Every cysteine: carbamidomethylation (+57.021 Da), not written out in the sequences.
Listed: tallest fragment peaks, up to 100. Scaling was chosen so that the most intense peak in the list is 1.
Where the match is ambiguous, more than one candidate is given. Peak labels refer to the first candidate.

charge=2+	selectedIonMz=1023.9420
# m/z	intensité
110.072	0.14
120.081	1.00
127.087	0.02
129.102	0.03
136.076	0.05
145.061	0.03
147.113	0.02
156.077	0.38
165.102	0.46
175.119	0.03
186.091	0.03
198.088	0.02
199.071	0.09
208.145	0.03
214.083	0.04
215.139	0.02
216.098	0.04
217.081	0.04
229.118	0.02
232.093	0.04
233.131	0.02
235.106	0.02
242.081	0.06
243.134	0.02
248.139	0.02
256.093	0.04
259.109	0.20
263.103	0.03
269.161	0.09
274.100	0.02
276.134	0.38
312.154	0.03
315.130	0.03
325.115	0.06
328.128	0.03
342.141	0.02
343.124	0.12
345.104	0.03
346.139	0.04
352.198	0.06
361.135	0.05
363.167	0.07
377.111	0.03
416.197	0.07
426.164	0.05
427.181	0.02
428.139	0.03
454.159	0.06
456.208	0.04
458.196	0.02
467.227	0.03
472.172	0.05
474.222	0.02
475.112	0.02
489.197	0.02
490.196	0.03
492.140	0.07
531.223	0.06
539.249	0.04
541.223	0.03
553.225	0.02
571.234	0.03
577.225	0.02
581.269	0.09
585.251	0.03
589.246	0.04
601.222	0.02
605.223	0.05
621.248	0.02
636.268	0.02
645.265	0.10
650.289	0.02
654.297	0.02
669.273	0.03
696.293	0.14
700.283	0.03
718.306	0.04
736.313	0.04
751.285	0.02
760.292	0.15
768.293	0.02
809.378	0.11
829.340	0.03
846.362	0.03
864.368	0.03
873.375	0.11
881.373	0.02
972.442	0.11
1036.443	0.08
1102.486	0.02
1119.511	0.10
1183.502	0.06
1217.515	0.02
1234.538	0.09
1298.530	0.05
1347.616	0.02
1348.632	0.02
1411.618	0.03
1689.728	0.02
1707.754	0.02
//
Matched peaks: y1 +H at 156.08, y2 +I at 269.16, y3 +M[Oxidation] at 416.20, y4 +D at 531.22, y5 +N at 645.27, y6 +D at 760.29, y7 +I at 873.38, y8 +Y at 1036.44, y9 +F at 1183.50, y10 +D at 1298.53, y11 +L at 1411.62, b2 +FQ at 276.13, b3 +S at 363.17, b6 +GSE at 636.27, b8 +LD at 864.37, y3-CH4SO at 352.20, y4-CH4SO at 467.23, y5-CH4SO at 581.27, y6-CH4SO at 696.29, y7-CH4SO at 809.38, y8-CH4SO at 972.44, y9-CH4SO at 1119.51, y10-CH4SO at 1234.54, y11-CH4SO at 1347.62, y15-CH4SO at 1707.75, b2-NH3 at 259.11, b3-NH3 at 346.14, b5-NH3 at 490.20, b8-H2O at 846.36, a2 at 248.14, int SG at 145.06, int QS-H2O at 198.09, int SE-H2O at 199.07, int SGS-H2O at 214.08, int EL-CO at 215.14, int QS at 216.10, int SE at 217.08, int LD at 229.12, int SGS at 232.09, int DF-CO at 235.11, int EL at 243.13, int DF at 263.10, int DND at 345.10, int SGSE at 361.14, int NDM[Oxidation] at 377.11, int DFY at 426.16, int DNDM[Oxidation] at 492.14, int LDFY at 539.25, immonium H at 110.07, immonium F at 120.08, immonium Y at 136.08
Candidates:
- FQSGSELDFYIDNDM[Oxidation]IH	secure, 99%
Mods: oxidation on M15
Molecular formula: C90H127N21O32S
Calculated mass: 2045.8677 Da
Mass error: +0.9 ppm
Intensity explained: 71%
Cleavages seen: 13 of 16
Cleavage: one end was not made by the enzyme

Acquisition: Organisms in this study: Spodoptera frugiperda and Trichoplusia ni. Sample conditions: strain: Sf21; material: cells; extract: tryptic peptides, high pH reversed-phase prefractionated; method: MaxQuant Andromeda peak list, HCD FTMS. Proteolysis: trypsin. Peaks come from MaxQuant's processed lists, in which most multiply charged fragments are given as 1+.